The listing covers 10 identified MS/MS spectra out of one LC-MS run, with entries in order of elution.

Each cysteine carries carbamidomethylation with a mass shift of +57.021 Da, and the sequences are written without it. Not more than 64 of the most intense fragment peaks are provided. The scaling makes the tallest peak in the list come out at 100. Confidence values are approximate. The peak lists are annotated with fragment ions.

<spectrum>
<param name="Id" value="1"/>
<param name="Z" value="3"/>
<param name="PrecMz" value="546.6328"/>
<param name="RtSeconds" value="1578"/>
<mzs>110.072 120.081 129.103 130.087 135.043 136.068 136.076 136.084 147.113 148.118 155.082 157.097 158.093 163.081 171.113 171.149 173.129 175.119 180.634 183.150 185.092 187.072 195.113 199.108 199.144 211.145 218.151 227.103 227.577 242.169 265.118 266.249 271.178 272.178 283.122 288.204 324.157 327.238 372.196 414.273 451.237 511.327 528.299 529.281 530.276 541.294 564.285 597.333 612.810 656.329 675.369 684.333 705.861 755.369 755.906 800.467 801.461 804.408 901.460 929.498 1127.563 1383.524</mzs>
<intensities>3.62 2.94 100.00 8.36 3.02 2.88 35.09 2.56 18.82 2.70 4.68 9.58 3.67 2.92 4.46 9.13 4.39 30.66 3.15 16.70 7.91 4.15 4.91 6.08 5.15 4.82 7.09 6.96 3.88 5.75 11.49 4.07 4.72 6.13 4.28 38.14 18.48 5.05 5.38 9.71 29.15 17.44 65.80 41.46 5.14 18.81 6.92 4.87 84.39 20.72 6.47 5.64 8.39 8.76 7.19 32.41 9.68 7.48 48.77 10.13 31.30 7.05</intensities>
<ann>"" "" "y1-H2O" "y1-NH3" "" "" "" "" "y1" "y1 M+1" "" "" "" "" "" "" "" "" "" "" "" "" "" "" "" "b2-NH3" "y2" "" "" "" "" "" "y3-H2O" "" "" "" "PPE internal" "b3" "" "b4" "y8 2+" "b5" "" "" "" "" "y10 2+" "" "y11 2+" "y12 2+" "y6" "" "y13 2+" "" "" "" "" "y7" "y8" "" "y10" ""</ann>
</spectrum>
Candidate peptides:
  KVVSPPEPEKEEAAK (secure, 99%)
Monoisotopic mass: 1636.8672 Da
Error: +5.7 ppm
Taxon: Homo sapiens

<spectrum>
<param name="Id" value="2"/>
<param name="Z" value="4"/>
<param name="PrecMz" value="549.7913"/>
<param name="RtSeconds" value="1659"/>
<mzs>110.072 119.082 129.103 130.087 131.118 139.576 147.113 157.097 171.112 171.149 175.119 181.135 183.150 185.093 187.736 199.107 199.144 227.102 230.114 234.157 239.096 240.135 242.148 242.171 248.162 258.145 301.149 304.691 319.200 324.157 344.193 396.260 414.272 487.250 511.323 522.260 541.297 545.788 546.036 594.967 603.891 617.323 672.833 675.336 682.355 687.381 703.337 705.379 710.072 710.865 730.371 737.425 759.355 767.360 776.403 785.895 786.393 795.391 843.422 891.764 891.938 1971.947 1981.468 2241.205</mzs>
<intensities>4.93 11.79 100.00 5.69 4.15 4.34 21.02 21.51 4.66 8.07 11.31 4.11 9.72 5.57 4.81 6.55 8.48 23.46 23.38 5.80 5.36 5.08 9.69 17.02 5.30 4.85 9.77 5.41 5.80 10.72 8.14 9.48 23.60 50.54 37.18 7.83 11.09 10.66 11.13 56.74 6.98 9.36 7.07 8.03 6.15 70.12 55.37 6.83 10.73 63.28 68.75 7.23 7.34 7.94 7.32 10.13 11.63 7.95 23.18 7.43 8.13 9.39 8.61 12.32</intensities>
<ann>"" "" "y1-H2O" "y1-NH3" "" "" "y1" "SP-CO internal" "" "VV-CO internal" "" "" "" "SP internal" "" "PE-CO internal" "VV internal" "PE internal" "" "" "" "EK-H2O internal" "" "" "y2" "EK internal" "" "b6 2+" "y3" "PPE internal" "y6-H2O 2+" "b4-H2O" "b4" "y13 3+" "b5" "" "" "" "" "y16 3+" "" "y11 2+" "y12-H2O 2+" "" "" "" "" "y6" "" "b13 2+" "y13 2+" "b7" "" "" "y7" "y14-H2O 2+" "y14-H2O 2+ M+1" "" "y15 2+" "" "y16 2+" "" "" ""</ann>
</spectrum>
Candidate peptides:
  KVVSPPEPEKEEAAKEEATK (secure, 99%)
Monoisotopic mass: 2195.1321 Da
Error: +1.8 ppm
Taxon: Homo sapiens

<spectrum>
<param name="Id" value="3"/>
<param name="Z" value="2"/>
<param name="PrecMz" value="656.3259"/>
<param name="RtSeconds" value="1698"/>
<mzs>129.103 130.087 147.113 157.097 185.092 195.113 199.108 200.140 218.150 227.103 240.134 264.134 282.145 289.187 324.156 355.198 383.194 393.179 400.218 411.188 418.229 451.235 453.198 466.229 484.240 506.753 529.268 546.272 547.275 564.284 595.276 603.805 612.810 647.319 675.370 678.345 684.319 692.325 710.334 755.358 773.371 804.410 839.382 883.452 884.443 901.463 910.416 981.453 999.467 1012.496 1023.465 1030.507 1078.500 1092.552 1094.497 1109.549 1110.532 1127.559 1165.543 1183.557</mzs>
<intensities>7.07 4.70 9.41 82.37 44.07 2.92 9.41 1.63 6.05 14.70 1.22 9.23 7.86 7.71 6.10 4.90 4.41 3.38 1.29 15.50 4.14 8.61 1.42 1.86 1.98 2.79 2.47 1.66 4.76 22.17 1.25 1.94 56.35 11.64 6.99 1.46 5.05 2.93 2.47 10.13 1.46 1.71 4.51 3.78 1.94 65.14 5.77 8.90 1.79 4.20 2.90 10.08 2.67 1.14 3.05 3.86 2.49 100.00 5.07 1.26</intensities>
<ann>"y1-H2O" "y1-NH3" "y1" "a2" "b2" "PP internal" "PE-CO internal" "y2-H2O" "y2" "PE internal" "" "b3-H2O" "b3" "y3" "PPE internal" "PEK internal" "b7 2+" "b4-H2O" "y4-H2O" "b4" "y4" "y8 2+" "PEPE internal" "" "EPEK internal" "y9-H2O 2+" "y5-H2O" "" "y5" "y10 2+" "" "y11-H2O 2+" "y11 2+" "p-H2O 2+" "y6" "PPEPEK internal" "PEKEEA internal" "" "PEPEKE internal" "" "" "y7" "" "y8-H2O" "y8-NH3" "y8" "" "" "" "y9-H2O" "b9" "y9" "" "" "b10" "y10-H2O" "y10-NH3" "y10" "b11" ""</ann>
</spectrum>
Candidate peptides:
  SPPEPEKEEAAK (secure, 99%)
Monoisotopic mass: 1310.6354 Da
Error: +1.4 ppm
Taxon: Homo sapiens

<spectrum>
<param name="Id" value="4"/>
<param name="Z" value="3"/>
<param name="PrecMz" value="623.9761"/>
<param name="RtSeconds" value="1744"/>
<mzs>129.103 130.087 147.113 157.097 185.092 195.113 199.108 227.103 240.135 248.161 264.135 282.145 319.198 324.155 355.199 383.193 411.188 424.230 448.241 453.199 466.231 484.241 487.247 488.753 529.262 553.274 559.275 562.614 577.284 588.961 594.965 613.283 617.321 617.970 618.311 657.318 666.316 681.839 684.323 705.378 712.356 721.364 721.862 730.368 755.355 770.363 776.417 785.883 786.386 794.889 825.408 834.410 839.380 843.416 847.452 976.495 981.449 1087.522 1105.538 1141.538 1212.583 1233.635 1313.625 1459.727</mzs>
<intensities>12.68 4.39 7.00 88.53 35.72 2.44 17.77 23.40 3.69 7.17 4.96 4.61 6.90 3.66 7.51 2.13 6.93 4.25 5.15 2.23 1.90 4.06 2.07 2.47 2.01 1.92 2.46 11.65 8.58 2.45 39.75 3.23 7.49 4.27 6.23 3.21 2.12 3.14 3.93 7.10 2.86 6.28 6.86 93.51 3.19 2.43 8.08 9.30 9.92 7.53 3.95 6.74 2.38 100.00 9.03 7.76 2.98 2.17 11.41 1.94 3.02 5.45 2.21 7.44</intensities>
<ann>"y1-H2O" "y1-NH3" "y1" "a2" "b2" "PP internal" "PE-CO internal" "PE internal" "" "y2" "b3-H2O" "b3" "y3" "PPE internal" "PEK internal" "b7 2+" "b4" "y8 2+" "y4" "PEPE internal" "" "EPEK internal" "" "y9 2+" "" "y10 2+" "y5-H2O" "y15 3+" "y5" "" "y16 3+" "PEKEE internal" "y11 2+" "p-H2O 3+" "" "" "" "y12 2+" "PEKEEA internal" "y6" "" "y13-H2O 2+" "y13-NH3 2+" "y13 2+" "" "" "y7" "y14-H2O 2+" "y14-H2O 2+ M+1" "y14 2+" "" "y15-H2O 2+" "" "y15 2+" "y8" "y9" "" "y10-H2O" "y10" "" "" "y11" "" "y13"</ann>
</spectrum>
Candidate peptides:
  SPPEPEKEEAAKEEATK (secure, 99%)
Monoisotopic mass: 1868.9004 Da
Error: +3.3 ppm
Taxon: Homo sapiens

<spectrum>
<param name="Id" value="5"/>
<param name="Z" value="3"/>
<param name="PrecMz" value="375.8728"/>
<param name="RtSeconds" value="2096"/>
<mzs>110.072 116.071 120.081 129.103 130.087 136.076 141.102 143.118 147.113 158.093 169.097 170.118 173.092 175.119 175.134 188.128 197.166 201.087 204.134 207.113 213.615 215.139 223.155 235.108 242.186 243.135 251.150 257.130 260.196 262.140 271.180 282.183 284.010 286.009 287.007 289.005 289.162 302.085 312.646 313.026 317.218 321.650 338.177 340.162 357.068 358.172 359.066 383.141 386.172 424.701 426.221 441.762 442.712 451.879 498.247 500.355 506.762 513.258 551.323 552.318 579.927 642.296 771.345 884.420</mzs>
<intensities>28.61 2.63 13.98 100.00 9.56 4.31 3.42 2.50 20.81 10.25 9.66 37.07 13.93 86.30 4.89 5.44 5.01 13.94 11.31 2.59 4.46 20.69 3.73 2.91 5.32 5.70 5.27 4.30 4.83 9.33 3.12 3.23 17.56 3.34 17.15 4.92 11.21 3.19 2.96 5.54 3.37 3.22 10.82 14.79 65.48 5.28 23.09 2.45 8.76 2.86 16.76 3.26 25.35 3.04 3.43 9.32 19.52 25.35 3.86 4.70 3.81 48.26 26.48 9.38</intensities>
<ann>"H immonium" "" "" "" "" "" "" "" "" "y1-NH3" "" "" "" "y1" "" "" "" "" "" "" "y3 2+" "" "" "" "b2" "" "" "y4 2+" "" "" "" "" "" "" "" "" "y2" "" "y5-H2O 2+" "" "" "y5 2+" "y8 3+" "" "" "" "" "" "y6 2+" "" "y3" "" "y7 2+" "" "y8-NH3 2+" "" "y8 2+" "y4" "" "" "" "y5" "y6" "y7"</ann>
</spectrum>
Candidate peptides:
  LKLEESHNR (secure, 99%)
Monoisotopic mass: 1124.5938 Da
Error: +2.4 ppm
Taxon: Homo sapiens

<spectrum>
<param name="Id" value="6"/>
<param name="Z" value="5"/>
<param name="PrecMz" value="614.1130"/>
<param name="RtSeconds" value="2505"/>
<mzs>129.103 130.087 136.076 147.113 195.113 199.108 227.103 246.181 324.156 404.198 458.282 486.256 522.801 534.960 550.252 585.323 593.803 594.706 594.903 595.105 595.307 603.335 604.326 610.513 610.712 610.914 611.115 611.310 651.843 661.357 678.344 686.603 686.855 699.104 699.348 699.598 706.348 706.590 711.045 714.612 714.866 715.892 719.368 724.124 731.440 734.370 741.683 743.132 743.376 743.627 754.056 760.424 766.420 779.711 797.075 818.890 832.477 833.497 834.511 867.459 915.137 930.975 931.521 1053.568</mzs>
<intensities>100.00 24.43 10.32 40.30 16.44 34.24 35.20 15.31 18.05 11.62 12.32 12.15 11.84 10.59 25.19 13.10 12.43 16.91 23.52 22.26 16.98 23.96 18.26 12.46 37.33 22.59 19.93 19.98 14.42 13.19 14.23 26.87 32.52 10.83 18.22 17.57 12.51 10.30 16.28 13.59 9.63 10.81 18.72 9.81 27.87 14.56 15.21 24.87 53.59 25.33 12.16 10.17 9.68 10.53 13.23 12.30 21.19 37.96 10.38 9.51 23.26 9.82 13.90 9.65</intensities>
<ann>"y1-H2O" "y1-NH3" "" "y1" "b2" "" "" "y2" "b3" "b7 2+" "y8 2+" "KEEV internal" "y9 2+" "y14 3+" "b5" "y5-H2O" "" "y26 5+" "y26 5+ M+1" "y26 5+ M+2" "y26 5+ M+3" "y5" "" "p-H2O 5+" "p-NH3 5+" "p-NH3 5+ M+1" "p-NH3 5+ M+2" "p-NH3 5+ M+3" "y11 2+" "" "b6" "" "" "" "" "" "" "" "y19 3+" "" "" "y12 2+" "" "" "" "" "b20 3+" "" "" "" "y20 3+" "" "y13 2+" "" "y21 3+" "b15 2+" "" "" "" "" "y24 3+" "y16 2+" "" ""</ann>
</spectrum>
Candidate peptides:
  PPEPEKEEAAKEEATKEEEAIKEEVVK (secure, 99%)
Monoisotopic mass: 3065.5292 Da
Error: -0.2 ppm
Taxon: Homo sapiens

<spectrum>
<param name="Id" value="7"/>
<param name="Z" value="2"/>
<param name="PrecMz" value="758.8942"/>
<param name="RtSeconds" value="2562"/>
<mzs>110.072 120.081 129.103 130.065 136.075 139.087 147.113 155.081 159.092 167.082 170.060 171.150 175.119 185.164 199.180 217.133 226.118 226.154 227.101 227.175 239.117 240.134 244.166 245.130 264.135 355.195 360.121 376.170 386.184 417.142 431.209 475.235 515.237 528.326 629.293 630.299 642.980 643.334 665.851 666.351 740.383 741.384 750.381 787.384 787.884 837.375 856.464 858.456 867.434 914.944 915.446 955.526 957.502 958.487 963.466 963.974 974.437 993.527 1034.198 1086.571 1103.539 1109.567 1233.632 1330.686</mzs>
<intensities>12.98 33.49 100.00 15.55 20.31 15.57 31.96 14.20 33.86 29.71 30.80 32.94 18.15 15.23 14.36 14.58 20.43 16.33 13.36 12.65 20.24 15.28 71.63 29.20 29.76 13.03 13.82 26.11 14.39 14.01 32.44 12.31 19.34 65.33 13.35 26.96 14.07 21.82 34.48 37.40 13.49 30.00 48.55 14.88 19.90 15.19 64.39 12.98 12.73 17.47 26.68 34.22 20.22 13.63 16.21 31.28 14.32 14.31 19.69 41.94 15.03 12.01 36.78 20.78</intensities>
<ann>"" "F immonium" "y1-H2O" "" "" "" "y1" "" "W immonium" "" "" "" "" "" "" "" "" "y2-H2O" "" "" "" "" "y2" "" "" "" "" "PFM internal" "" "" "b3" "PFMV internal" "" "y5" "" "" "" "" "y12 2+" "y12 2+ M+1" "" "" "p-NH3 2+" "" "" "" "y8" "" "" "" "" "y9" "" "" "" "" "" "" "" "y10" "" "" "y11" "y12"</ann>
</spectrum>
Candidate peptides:
  WPFMVVNDAGRPK (secure, 99%)
Monoisotopic mass: 1515.7657 Da
Error: +5.4 ppm
Taxon: Homo sapiens

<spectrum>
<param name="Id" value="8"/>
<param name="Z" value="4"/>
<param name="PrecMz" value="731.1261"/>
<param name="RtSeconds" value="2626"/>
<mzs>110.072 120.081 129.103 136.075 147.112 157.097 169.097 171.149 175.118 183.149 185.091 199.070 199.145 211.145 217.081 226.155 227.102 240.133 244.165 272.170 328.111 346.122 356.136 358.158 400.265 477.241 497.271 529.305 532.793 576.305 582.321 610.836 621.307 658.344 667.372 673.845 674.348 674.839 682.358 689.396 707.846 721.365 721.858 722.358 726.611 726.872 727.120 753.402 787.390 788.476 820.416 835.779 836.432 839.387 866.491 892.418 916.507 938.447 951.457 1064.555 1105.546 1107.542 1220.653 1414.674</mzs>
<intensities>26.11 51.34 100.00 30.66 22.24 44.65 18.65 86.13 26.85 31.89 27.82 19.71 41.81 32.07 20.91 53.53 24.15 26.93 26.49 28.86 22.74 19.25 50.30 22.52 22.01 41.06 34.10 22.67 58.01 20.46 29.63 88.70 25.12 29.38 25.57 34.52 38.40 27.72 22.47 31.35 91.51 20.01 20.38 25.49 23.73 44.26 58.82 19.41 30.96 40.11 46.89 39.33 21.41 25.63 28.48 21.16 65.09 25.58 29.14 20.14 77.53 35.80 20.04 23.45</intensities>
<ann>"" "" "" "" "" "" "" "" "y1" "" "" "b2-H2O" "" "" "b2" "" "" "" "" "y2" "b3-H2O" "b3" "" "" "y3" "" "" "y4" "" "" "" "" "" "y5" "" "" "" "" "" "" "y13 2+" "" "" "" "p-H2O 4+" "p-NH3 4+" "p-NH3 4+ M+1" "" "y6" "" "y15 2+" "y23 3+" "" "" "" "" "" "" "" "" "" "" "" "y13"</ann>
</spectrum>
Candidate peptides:
  ESEAPLKEDGLLPKPLSSGGEEEEKPR (probable, 90%)
Monoisotopic mass: 2920.4666 Da
Error: +3.0 ppm
Taxon: Homo sapiens

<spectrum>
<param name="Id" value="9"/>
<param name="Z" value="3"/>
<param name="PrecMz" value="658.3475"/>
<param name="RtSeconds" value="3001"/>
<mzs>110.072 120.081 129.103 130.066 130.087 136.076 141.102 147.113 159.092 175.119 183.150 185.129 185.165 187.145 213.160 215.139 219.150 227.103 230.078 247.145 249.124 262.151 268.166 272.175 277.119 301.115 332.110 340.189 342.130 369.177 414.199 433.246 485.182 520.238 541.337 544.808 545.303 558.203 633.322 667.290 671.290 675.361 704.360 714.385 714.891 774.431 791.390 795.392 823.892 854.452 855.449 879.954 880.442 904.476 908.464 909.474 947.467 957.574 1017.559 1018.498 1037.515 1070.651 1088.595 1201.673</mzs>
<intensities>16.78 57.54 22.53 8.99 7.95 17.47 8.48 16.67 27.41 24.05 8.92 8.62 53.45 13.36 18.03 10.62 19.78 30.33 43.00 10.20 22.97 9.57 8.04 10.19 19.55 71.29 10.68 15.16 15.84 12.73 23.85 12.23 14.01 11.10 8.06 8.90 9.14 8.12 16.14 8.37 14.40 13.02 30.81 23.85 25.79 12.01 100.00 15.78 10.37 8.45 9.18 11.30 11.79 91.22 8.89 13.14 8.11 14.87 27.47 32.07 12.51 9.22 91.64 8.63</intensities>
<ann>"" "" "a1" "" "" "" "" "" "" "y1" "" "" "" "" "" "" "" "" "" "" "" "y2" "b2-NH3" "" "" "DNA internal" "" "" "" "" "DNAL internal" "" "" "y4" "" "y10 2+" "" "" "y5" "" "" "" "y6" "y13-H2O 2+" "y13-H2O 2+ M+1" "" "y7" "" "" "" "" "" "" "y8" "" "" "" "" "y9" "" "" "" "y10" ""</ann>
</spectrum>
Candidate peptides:
  [+43.0058]-LKNEKDNALLSAIEESR (secure, 99%)
Monoisotopic mass: 1972.0225 Da
Error: -0.9 ppm
Taxon: Homo sapiens

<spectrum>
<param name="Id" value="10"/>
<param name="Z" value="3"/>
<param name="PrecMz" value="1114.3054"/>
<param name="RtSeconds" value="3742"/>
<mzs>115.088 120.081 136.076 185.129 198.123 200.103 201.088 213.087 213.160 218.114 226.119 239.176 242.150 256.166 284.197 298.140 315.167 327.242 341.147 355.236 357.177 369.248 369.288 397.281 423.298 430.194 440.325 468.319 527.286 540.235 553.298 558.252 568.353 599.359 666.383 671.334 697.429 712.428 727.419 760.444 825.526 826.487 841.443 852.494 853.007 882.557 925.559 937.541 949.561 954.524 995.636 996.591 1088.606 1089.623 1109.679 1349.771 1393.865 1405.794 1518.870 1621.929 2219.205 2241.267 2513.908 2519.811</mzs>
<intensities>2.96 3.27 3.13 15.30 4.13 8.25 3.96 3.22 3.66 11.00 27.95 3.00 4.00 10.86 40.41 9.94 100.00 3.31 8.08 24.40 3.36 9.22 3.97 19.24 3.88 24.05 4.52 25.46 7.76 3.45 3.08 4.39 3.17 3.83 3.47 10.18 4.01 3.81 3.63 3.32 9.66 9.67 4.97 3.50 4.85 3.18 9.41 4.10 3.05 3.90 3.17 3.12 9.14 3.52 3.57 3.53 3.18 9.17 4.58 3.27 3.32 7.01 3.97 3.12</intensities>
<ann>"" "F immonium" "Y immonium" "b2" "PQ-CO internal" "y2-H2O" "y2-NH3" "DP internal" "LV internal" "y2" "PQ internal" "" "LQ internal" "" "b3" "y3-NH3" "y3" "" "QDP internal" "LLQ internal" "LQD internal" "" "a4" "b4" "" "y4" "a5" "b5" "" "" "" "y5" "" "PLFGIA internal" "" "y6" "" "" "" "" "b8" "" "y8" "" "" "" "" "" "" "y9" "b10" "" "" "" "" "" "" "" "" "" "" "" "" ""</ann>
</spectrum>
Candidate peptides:
  ALVIAPLFGIAQ[+0.9840]VVYFLGIAESLLGLLQDPQA (probable, 85%)
Monoisotopic mass: 3339.8734 Da
Error: +6.3 ppm
Taxon: Homo sapiens

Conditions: The sample originates from Homo sapiens. Fragmented using HCD.